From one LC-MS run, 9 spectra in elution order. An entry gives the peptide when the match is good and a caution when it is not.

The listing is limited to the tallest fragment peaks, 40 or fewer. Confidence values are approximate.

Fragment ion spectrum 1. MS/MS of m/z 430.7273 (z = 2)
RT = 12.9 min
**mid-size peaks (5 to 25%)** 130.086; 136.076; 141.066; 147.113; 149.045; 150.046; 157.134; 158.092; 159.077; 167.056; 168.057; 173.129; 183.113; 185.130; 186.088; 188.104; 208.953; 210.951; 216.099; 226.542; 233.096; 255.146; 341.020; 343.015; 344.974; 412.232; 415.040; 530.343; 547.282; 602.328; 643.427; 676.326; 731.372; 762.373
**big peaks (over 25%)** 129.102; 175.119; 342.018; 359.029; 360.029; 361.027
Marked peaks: 129.10: y1-18, 130.09: y1-17, 147.11: y1, 183.11: b2-17
Sequences that fit:
1. KADEQAAK, probability 40%
2. AIEAATER, probability 10%
More than one peptide fits the precursor and some of the fragments.

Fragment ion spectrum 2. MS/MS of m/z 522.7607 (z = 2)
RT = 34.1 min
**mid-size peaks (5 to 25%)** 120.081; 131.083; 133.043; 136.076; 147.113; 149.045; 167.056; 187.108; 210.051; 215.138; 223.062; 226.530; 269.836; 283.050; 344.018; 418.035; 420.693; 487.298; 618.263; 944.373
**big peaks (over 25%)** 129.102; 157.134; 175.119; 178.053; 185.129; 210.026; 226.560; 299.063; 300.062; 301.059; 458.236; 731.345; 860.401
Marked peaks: 133.04: imm. C(cam), 157.13: a2, 175.12: y1, 185.13: b2, 458.24: y4, 618.26: y5, 731.35: y6, 860.40: y7
Sequences that fit:
1. ALELC[Carbamidomethyl]PADR, probability 95%

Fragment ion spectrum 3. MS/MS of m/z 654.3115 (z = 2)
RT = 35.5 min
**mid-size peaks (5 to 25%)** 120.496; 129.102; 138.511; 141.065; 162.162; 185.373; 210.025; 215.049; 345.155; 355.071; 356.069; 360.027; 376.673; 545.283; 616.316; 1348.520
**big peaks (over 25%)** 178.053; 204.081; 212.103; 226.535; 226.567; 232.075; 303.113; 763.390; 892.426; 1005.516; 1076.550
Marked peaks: nothing assigned
Sequences that fit: no reliable match

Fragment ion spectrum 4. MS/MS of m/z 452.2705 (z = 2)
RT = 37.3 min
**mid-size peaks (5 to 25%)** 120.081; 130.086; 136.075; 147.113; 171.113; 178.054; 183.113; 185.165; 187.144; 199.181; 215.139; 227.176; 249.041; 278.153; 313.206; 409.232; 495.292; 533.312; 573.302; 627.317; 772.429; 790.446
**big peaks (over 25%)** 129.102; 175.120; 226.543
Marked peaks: 129.10: y1-18, 130.09: y1-17, 147.11: y1, 171.11: b2, 278.15: y2, 533.31: y5, 772.43: y8-18, 790.45: y8
Sequences that fit:
1. IGTVVGVMK, probability 95%

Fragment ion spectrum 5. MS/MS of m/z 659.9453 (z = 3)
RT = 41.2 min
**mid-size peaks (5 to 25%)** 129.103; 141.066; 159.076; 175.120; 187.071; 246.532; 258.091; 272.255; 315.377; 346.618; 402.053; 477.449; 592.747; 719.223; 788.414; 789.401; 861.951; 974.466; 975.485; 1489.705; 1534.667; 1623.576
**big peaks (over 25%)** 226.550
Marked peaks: nothing assigned
Sequences that fit: unassigned

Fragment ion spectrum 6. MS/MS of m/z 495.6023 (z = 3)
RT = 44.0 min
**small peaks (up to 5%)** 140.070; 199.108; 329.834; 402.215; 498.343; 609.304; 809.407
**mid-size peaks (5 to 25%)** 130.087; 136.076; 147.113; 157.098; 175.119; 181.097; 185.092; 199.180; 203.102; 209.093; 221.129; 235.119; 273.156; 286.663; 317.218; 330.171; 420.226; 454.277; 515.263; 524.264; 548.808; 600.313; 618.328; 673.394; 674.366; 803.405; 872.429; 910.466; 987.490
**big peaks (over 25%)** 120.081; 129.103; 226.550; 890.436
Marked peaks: 129.10: y1-18, 130.09: y1-17, 147.11: y1, 175.12: b3-18(2+), 402.22: y7(2+), 674.37: y6, 803.41: y7, 872.43: y8-18, 890.44: y8
Sequences that fit:
1. LRPEVSEAVLDEK, probability 65%

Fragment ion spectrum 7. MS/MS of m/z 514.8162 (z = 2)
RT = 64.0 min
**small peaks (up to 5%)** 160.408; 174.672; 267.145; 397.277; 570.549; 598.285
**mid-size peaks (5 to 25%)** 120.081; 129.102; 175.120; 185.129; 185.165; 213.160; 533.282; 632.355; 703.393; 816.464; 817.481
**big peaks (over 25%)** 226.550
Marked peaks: 120.08: imm. F, 175.12: y1, 185.13: int(IA), 185.17: a2, 213.16: b2, 267.15: y5(2+), 397.28: b4, 533.28: y5, 632.36: y6, 703.39: y7, 816.46: y8
Sequences that fit:
1. VIIAVPGGFR, probability 95%

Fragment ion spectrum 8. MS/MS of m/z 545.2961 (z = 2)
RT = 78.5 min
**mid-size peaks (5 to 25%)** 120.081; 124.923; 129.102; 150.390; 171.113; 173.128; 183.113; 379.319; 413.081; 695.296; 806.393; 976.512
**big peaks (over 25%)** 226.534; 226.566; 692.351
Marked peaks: 120.08: imm. F, 171.11: b2, 692.35: y5, 806.39: y6, 976.51: y8
Sequences that fit:
1. IGLNPSRWF, probability 95%

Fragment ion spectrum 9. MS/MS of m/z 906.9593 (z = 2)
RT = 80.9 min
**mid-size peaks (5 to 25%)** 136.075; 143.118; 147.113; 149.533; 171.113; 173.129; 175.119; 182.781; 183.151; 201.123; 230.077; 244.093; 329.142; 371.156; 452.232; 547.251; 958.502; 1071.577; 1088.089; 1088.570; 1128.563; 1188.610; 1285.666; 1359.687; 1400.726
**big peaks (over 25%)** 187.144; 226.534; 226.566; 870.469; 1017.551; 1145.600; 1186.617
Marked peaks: 143.12: a2, 171.11: b2, 175.12: y1, 958.50: y8, 1071.58: y9, 1186.62: y10, 1285.67: y11
Sequences that fit:
1. GIDQNVDITTSTFVFR, probability 90%

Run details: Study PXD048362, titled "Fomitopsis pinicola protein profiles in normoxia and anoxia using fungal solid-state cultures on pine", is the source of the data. organism=Fomitopsis pinicola. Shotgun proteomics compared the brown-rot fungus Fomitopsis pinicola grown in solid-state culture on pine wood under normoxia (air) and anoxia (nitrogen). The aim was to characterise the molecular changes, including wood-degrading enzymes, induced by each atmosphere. Enzymatic digestion was performed using trypsin. The mass spectrometer was Orbitrap Exploris 480.